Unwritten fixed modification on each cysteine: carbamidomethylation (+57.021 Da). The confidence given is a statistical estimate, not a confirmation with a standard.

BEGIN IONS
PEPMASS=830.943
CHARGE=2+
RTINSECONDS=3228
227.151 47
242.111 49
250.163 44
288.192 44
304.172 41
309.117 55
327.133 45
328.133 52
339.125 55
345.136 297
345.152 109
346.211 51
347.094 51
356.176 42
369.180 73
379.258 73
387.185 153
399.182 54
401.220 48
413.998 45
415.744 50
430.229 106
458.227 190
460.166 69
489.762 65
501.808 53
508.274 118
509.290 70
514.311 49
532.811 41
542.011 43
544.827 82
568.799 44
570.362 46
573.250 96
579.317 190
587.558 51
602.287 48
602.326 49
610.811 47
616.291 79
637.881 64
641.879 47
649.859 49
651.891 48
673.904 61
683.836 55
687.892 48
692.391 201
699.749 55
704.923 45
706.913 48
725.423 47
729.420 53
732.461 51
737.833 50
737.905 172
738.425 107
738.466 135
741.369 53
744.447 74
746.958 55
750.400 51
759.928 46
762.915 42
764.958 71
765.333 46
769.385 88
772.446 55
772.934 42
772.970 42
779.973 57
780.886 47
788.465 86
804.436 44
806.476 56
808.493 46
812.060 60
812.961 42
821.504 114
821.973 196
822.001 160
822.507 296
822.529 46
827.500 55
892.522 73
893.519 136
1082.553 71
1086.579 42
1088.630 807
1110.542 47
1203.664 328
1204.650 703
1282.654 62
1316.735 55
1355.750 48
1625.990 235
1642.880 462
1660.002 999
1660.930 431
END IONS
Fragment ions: 327.133 = b4-H2O+, 345.136 = b4+, 387.185 = int(TGID), 399.182 = int(DPVS), 430.229 = a5+, 458.227 = b5+, 508.274 = y4+, 544.827 = y10++, 573.250 = b6+, 579.317 = y5+, 602.326 = y11++, 649.859 = y12-H2O++, 692.391 = y6+, 737.905 = y14++, 769.385 = b8+, 788.465 = y7-NH3+, 892.522 = y8+, 1082.553 = b11+, 1088.630 = y10+, 1203.664 = y11+, 1282.654 = b13-H2O+, 1316.735 = y12+, 1355.750 = y13-H2O+
Peptide matches:
1. DATGIDPVSLIAFDKV | 0.99
PTMs: none
Matched intensity: 32%
Source protein: Large ribosomal subunit protein uL4 (rplD, P60725)
Position in protein: 171-186

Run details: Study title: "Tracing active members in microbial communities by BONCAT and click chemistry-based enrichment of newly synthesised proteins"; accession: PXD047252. Species in the dataset: Saccharomyces cerevisiae and Escherichia coli str. K-12 substr. W3110. Ball-mill lysis, acetone or methanol/chloroform protein extraction, click-chemistry biotin tagging, enrichment on amino acid-blocked streptavidin beads with DTT elution, FASP tryptic digestion; nanoLC timsTOF Pro in PASEF mode. The protease used was trypsin. Analysis was carried out on Bruker Daltonics timsTOF series.